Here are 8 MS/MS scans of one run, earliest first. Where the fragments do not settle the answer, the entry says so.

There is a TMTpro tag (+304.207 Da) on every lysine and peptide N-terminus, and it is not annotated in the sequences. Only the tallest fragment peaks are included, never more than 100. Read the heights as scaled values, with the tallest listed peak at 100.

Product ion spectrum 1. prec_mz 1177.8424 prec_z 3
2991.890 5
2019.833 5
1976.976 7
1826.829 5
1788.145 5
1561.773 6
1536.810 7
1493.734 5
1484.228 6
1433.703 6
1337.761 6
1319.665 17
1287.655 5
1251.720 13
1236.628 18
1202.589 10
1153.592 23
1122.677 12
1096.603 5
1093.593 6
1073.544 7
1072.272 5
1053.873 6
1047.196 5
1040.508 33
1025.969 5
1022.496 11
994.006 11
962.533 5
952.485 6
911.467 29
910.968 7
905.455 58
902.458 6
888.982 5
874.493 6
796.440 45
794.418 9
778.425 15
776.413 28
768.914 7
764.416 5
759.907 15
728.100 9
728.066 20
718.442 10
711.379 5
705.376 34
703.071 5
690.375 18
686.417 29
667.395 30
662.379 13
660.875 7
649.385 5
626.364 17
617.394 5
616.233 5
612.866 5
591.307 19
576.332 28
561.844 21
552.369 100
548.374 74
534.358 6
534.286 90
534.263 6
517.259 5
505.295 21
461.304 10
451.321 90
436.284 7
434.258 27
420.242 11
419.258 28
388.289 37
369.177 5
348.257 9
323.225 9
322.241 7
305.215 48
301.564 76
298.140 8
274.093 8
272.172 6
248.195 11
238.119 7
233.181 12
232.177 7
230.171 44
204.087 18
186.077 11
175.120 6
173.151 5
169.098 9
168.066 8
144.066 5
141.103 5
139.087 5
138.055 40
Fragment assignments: y1 at 451.321, y2 at 552.369, y3 at 667.395, y4 at 796.440, y5 at 911.467, y6 at 1040.508, y7 at 1153.592, b1 at 419.258, b2 at 534.286, b3 at 591.307, b4 at 690.375, b5 at 1122.677, b5²⁺ at 561.844, b6 at 1251.720, b6²⁺ at 626.364, y2-H2O at 534.358, y3-H2O at 649.385, y4-H2O at 778.425, y6-H2O at 1022.496, y8-H3PO4 at 1236.628, b2-NH3 at 517.259, b7-H3PO4²⁺ at 660.875, b9-H3PO4 at 1536.810, b9-H3PO4²⁺ at 768.914, a4 at 662.379, internal GVKE at 718.442, intact tag at 305.215
Proposed sequence: NDGVKES(ph)SES(ph)T(ph)NTT(ph)IEDEDTK (35%) / NDGVKES(ph)SES(ph)TNT(ph)T(ph)IEDEDTK (30%) / NDGVKES(ph)SEST(ph)NT(ph)T(ph)IEDEDTK (20%)

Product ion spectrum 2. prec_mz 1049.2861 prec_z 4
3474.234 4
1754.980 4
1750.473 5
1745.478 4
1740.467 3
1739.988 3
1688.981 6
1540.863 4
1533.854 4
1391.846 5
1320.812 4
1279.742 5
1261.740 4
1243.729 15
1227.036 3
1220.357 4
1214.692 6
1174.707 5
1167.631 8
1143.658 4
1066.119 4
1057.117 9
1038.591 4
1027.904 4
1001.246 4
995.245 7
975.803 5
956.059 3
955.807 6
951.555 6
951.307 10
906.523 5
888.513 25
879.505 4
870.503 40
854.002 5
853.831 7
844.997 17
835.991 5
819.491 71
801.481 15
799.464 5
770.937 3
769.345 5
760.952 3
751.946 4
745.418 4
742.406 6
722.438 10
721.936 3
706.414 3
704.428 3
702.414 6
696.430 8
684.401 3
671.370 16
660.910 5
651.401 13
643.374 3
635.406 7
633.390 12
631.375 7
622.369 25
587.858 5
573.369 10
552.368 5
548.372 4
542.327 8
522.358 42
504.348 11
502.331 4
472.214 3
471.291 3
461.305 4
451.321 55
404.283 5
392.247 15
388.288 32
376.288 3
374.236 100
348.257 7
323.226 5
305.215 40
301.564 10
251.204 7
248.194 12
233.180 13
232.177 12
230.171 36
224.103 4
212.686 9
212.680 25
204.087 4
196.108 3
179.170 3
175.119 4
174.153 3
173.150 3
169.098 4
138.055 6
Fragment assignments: -
Proposed sequence: unassigned

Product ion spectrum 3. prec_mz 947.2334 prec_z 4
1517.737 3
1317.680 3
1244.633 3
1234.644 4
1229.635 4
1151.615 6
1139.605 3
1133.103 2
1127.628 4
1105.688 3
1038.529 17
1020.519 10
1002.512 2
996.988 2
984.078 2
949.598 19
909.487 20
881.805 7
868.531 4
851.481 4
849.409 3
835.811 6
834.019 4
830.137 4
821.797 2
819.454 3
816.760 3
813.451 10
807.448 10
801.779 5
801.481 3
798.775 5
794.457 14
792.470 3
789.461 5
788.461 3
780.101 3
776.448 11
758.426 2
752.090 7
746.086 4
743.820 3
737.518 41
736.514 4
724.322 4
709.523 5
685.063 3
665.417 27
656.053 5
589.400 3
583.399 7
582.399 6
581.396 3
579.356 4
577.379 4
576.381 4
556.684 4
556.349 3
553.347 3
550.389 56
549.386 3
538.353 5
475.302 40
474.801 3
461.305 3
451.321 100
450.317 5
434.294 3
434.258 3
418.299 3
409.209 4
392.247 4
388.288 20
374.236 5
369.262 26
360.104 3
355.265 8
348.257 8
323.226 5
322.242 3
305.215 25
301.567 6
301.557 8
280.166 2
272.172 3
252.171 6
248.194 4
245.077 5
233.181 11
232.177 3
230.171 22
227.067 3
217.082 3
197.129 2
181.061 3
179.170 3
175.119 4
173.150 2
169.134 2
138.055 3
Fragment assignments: y1 at 451.321, y2 at 550.389, y3 at 665.417, y4 at 794.457, y5 at 909.487, y6 at 1038.529, y7 at 1151.615, b1 at 737.518, b1²⁺ at 369.262, b3 at 949.598, b3²⁺ at 475.302, b5 at 1105.688, b5²⁺ at 553.347, b7²⁺ at 834.019, b7³⁺ at 556.349, y1-NH3 at 434.294, y4-H2O at 776.448, y6-H2O at 1020.519, y8-H3PO4 at 1234.644, b8-H3PO4²⁺ at 868.531, b13-H3PO4²⁺ at 1127.628, a1 at 709.523, internal ES at 217.082, internal ED-H2O at 227.067, internal ED at 245.077, internal DED at 360.104, internal GVK at 589.400, internal PDGVK at 801.481, intact tag at 305.215, b7³⁺ 13C at 556.684
Proposed sequence: KPDGVKES(ph)TESSNTT(ph)IEDEDVK as its M+1 isotope (30%) / KPDGVKES(ph)TESSNT(ph)TIEDEDVK as its M+1 isotope (10%) / KPDGVKESTES(ph)SNTT(ph)IEDEDVK as its M+1 isotope (10%) / KPDGVKES(ph)TES(ph)SNTTIEDEDVK as its M+1 isotope (10%)

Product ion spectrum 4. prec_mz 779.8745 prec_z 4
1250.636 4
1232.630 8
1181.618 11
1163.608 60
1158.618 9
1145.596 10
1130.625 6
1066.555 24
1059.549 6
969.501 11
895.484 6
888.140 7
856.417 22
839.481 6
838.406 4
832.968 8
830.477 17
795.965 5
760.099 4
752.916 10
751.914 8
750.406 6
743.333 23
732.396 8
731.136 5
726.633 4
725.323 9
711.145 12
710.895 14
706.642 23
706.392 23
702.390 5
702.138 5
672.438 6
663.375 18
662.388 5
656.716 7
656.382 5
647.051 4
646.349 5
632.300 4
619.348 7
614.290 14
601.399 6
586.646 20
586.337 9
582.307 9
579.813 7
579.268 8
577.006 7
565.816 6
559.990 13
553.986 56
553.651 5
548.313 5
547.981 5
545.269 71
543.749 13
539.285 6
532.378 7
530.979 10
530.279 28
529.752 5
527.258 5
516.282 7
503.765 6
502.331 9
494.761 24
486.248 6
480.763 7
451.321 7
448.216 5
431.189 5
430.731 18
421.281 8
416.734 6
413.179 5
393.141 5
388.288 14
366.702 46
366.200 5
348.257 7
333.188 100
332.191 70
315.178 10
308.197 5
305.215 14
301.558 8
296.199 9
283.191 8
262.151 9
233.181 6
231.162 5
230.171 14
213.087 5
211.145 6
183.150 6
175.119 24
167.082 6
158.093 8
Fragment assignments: -
Proposed sequence: no reliable match

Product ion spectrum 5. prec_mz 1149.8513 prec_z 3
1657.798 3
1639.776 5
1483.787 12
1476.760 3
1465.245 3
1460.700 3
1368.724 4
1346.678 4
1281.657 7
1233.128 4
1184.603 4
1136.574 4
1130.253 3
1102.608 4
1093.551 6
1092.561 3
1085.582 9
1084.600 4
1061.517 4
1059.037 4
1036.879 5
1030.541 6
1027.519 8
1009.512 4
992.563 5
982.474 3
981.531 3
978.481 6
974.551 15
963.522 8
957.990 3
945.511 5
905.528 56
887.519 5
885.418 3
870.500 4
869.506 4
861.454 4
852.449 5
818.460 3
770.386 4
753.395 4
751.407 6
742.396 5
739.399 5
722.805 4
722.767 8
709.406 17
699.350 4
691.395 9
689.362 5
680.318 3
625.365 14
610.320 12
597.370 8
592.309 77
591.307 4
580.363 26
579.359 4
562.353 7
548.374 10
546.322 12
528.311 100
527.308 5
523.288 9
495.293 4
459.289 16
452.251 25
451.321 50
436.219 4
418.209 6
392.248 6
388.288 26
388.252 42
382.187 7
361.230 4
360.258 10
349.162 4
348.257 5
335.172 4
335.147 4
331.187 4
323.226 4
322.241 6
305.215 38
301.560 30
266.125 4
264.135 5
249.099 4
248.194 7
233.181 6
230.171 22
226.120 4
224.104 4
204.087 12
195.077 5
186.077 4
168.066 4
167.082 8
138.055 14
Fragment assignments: y1 at 451.321, y2 at 580.363, y3 at 709.406, y5 at 905.528, b1 at 452.251, b2 at 523.288, y2-H2O at 562.353, y3-H2O at 691.395, y5-H2O at 887.519, y6-H3PO4 at 974.551, y7-H3PO4 at 1102.608, y10-H3PO4 at 1483.787, y10-H3PO4²⁺ at 742.396, y12-H3PO4²⁺ at 861.454, b2-CH4SO at 459.289, b3-H3PO4 at 592.309, b4-H3PO4 at 689.362, b8-H3PO4 at 1027.519, a2 at 495.293, internal PFH at 382.187, internal PPPSG at 436.219, intact tag at 305.215
Proposed sequence: M(ox)AS(ph)PPPSGPPS(ph)AAHTPFHQS(ph)PVEEK (45%) / M(ox)AS(ph)PPPSGPPSAAHT(ph)PFHQS(ph)PVEEK (30%) / M(ox)ASPPPS(ph)GPPS(ph)AAHTPFHQS(ph)PVEEK (10%) / M(ox)ASPPPS(ph)GPPSAAHT(ph)PFHQS(ph)PVEEK (5%)

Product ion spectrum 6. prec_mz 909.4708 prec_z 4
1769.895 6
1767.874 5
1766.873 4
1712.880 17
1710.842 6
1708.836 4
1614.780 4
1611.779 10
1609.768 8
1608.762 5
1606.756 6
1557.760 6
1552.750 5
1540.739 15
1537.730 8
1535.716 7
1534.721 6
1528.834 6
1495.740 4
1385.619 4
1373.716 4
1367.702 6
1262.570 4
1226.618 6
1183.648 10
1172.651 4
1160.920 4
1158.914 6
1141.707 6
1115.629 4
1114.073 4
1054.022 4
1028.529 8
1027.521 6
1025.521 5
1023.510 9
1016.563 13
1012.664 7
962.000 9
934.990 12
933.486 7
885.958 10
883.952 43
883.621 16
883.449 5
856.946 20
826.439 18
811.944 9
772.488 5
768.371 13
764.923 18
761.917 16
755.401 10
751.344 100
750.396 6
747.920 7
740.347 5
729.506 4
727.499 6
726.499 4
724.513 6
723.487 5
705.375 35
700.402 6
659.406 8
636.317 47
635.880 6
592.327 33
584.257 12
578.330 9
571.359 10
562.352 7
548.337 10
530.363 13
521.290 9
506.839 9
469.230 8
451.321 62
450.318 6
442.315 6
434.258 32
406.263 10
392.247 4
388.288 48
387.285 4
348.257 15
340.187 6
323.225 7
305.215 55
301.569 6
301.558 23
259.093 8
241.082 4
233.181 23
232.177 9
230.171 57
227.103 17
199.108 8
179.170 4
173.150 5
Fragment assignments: y1 at 451.321, y2 at 883.621, y2²⁺ at 442.315, y3 at 1012.664, y3²⁺ at 506.839, y4 at 1141.707, y4²⁺ at 571.359, y5²⁺ at 635.880, y6²⁺ at 700.402, y7 at 1528.834, y7²⁺ at 764.923, y9 at 1712.880, y9²⁺ at 856.946, y10 at 1769.895, y11²⁺ at 934.990, y16²⁺ at 1226.618, b1 at 434.258, b2 at 521.290, b3 at 636.317, b4 at 751.344, b5 at 1183.648, b5²⁺ at 592.327, b7²⁺ at 705.375, b8²⁺ at 761.917, b9²⁺ at 826.439, b10²⁺ at 883.952, b11²⁺ at 933.486, b12²⁺ at 962.000, b14²⁺ at 1054.022, y4-H2O²⁺ at 562.352, a1 at 406.263, internal PE-CO at 199.108, internal PE at 227.103, internal EE-H2O at 241.082, internal EE at 259.093, internal PEI at 340.187, internal PEIE at 469.230, internal KP at 530.363, internal DK at 548.337, internal PEIED at 584.257, internal KPE at 659.406, internal SDDK at 750.396, internal KPEI at 772.488, intact tag at 305.215
Proposed sequence: ESDDKPEIEDVGS(-h2o)DEEEEEKK (75%) / ESDDKPEIEDVGSD(-h2o)EEEEEKK (10%)

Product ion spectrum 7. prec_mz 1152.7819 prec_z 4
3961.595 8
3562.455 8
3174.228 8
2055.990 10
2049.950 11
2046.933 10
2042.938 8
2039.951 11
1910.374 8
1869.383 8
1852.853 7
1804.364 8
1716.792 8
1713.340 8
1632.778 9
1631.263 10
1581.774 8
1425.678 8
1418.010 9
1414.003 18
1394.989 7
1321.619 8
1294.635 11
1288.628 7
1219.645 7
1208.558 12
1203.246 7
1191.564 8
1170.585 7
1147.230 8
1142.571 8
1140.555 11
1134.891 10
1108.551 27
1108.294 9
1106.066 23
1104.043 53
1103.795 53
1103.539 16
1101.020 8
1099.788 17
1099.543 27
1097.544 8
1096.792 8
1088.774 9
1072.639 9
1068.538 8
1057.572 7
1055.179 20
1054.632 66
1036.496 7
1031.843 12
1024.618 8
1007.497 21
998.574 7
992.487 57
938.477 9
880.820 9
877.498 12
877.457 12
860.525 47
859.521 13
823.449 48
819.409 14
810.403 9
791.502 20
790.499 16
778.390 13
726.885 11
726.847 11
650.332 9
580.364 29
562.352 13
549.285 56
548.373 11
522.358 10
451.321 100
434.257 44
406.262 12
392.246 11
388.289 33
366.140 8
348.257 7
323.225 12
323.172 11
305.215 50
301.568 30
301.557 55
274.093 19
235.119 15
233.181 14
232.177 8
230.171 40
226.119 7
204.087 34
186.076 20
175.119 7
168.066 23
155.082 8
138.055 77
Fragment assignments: y1 at 451.321, y2 at 580.364, y4 at 823.449, y5 at 938.477, b1 at 434.257, b2 at 549.285, b3 at 650.332, b4 at 778.390, b5 at 877.457, b6 at 992.487, b8 at 1208.558, b14²⁺ at 1106.066, b15²⁺ at 1170.585, b17²⁺ at 1294.635, b21³⁺ at 1031.843, y2-H2O at 562.352, y6-H3PO4 at 1007.497, b14-NH3²⁺ at 1097.544, b22-H3PO4²⁺ at 1581.774, a1 at 406.262, intact tag at 305.215
Proposed sequence: EDTQVDSEARPMKDETFGEYRS(ph)LES(ph)DNEEK as its M+1 isotope (70%) / EDTQVDSEARPMKDETFGEY(ph)RSLES(ph)DNEEK as its M+1 isotope (10%) / EDTQVDSEARPMKDET(ph)FGEYRSLES(ph)DNEEK as its M+1 isotope (10%)

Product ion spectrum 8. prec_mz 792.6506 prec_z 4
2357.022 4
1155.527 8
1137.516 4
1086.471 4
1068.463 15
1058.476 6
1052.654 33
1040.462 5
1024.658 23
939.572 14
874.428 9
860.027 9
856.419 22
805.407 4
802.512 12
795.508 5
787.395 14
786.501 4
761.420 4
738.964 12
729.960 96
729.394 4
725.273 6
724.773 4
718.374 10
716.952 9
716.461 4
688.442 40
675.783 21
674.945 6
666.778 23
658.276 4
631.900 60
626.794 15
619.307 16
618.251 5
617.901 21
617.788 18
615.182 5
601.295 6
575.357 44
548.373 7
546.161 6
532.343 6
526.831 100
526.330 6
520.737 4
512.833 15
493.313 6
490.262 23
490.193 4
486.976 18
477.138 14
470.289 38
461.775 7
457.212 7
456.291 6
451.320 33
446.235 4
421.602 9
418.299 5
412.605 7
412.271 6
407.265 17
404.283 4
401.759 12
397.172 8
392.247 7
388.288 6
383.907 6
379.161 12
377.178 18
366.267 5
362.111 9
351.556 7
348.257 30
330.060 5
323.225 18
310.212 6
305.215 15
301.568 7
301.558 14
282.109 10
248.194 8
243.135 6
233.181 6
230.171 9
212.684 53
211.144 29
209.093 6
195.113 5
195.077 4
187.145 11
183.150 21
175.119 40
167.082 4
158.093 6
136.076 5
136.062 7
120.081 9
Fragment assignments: y1 at 175.119, y3 at 377.178, y4 at 490.262, y5 at 619.307, y6 at 718.374, y7 at 805.407, y12²⁺ at 724.773, b1 at 418.299, b4 at 802.512, b4²⁺ at 401.759, b5 at 939.572, b5²⁺ at 470.289, b6 at 1052.654, b6²⁺ at 526.831, b6³⁺ at 351.556, b7²⁺ at 575.357, b7³⁺ at 383.907, b8²⁺ at 631.900, b8³⁺ at 421.602, b9²⁺ at 688.442, b10²⁺ at 738.964, b11²⁺ at 795.508, b12²⁺ at 860.027, y1-NH3 at 158.093, y5-H2O at 601.295, y7-H2O at 787.395, y8-H3PO4 at 874.428, y12-H3PO4²⁺ at 675.783, b5-NH3²⁺ at 461.775, b10-H2O²⁺ at 729.960, b11-H2O²⁺ at 786.501, a6 at 1024.658, internal LP-CO at 183.150, internal PP at 195.113, internal LP at 211.144, internal IE at 243.135, internal PPS(ph) at 362.111, internal PPS(ph)D at 477.138, intact tag at 305.215, y12²⁺ 13C at 725.273
Proposed sequence: LRVEHLPLLTIEPPS(ph)DS(ph)SVELSDR as its M+1 isotope (50%) / LRVEHLPLLTIEPPS(ph)DSS(ph)VELSDR as its M+1 isotope (45%)

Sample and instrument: Species: Mus musculus. Brains lysed, digested, labeled with 16 TMT tags and pooled; basic pH RP fractionation, 95% phosphopeptide enrichment and 5% whole proteome; nano-LC 2.5 h (proteome) or 4 h (phospho) gradient on Q Exactive HF. Recorded for this sample: material: brain. Enzyme used for proteolysis: trypsin. Acquisition details: instrument Q Exactive HF, fragmentation HCD.